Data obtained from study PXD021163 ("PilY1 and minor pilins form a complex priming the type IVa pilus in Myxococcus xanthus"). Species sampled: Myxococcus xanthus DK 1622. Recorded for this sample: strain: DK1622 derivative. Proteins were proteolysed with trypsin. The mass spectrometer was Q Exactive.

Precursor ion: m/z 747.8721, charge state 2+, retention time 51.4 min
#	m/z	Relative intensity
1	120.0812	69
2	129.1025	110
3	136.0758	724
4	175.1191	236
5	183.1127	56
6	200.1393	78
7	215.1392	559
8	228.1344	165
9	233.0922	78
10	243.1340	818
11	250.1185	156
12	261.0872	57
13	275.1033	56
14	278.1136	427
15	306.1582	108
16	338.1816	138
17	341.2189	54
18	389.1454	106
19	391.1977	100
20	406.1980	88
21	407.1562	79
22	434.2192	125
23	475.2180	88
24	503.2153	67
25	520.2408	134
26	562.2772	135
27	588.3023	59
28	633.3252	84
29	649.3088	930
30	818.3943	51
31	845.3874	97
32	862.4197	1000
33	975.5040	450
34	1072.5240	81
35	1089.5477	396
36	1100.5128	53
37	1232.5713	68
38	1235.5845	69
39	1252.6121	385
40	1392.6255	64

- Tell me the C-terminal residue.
  Residue: arginine (R).

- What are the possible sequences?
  {"LEYNLNVSQQMR": "secure, 99%"}

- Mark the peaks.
  immonium Y = 136.08; y1 = 175.12; int. NL-CO = 200.14; a2 = 215.14; int. NL = 228.13; b2 = 243.13; int. YN-CO = 250.12; int. YN = 278.11; y2 = 306.16; int. EYN-H2O = 389.15; int. YNL = 391.20; b3 = 406.20; int. EYN = 407.16; y3 = 434.22; b4-NH3 = 503.22; b4 = 520.24; y4 = 562.28; b5 = 633.33; y5 = 649.31; y7-NH3 = 845.39; y7 = 862.42; y8 = 975.50; y9-NH3 = 1072.52; y9 = 1089.55; y10-NH3 = 1235.58; y10 = 1252.61